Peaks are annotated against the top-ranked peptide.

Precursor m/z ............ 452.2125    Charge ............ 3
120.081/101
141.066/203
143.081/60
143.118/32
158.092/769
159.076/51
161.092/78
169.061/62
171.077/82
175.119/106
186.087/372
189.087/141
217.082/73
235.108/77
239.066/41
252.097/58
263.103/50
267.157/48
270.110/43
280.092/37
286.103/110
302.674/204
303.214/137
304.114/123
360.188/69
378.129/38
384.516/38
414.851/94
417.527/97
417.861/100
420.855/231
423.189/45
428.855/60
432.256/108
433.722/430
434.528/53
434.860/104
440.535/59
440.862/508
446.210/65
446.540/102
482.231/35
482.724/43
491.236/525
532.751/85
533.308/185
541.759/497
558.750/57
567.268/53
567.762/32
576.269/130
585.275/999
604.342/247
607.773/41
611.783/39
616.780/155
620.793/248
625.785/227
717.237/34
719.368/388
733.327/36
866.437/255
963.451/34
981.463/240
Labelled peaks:
mz,ion
120.081,immonium F
141.066,int(AS-H2O)
158.092,a2
159.076,int(AS)
161.092,int(ST-CO)
169.061,b2-NH3
171.077,int(ST-H2O)
175.119,y1
186.087,b2
189.087,int(ST)
217.082,int(TD)
235.108,int(DF-CO)
263.103,int(DF)
267.157,y4^2+
286.103,int(STD-H2O)
302.674,y5^2+
303.214,y2
304.114,int(STD)
360.188,y6^2+
378.129,int(DFD)
432.256,y3
433.722,y7^2+
446.210,precursor-H2O^3+
446.540,precursor-NH3^3+
482.231,y8-H2O^2+
482.724,y8-NH3^2+
491.236,y8^2+
532.751,y9-H2O^2+
533.308,y4
541.759,y9^2+
576.269,y10-H2O^2+
585.275,y10^2+
604.342,y5
611.783,y11-H2O^2+
620.793,y11^2+
719.368,y6
866.437,y7
963.451,y8-H2O
981.463,y8
Hits: {"NASTDFDATEKR": "99%"}
Modifications: none
Molecular formula: C55H87N17O23
Monoisotopic mass: 1353.6161 Da
Matched intensity: 77%
Backbone bonds with an ion: 11 of 11
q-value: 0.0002
Observed mass: 1353.616 Da

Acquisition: The sample derives from Schizosaccharomyces pombe. Sample conditions: strain: h- cwf28-TAP::KanMX4; genotype: Cwf28 C-terminally TAP-tagged; material: tandem affinity purification eluate from cells; treatment: bait: Cwf28-TAP; medium: YE + 5S, 32 °C; extract: tandem affinity purification, tryptic digest. Peptides were produced with trypsin as the protease. How were the spectra acquired? On LTQ Orbitrap Elite, using HCD.